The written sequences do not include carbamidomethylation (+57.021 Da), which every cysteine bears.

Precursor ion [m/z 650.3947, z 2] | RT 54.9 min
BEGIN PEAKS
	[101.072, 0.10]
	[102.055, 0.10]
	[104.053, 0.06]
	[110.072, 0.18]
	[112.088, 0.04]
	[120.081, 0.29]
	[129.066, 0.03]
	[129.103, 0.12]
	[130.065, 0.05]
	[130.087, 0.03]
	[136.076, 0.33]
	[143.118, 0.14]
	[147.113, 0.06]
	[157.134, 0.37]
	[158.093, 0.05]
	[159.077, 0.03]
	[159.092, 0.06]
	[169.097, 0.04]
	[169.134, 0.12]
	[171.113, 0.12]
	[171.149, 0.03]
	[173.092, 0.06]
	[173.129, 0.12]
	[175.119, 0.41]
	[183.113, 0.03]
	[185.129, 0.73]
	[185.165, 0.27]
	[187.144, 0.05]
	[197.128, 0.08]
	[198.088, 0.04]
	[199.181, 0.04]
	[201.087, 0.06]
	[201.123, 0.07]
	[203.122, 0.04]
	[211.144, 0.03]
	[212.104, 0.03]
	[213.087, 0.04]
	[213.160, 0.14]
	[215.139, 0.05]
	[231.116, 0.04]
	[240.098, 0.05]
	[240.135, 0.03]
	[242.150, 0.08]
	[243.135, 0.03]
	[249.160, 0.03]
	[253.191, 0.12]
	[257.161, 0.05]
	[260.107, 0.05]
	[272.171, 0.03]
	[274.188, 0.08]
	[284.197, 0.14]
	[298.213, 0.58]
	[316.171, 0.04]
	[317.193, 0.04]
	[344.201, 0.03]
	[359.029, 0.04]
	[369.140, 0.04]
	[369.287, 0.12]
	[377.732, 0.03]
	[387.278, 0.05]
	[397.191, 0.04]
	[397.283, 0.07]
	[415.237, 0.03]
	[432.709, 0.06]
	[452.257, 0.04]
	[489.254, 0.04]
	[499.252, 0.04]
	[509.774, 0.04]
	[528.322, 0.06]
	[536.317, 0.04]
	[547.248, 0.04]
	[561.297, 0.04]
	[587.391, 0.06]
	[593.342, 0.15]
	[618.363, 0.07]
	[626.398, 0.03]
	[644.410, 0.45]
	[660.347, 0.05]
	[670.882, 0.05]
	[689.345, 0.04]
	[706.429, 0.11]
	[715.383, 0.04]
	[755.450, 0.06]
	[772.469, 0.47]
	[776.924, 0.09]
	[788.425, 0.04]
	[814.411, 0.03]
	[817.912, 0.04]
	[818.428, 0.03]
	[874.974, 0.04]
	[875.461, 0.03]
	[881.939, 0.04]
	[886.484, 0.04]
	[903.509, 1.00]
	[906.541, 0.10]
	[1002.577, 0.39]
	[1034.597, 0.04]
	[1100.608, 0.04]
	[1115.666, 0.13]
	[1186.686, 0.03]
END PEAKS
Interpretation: LALVMQGSLLVR
How sure: 99%
Calculated mass: 1298.7744 Da
Precursor error: +0.3 ppm
Share of listed intensity explained: 60%
Backbone bonds with an ion: 8 of 11
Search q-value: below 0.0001
Protein match: Acyl-CoA dehydrogenase (Flavoprotein), adaptive response (Transcription activated by Ada) (aidB, Q0RSL7)
Residues: 506-517
Residues the ladder does not order: L1-A2, S8-L10
Assignments: 903.509 y(8)+, 185.129 b(2)+, 298.213 b(3)+, 772.469 y(7)+, 644.410 y(6)+, 175.119 y(1)+, 1002.577 y(9)+, 157.134 a(2)+, 185.165 LV-CO internal, 213.160 LV internal, 284.197 ALV internal, 1115.666 y(10)+, 369.287 a(4)+, 173.129 SL-CO internal, 101.072 imm Q, 274.188 y(2)+, 397.283 b(4)+, 201.123 SL internal, 755.450 y(7)-NH3+, 587.391 y(5)+, 104.053 imm M, 528.322 b(5)+, 260.107 MQ internal, 257.161 y(2)-NH3+, 158.093 y(1)-NH3+, 203.122 VM-CO internal, 231.116 VM internal, 886.484 y(8)-NH3+, 112.088 imm R-NH3, 452.257 y(8)++, 415.237 ALVM internal, 377.732 y(7)-H2O++, 626.398 y(6)-H2O+, 183.113 SL-H2O internal, 344.201 LVM internal

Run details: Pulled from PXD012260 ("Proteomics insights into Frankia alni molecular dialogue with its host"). Species sampled: Frankia alni ACN14a. Experimental condition: strain: ACN14a. Peptides were generated by digestion with trypsin. The peptides were measured on Q Exactive.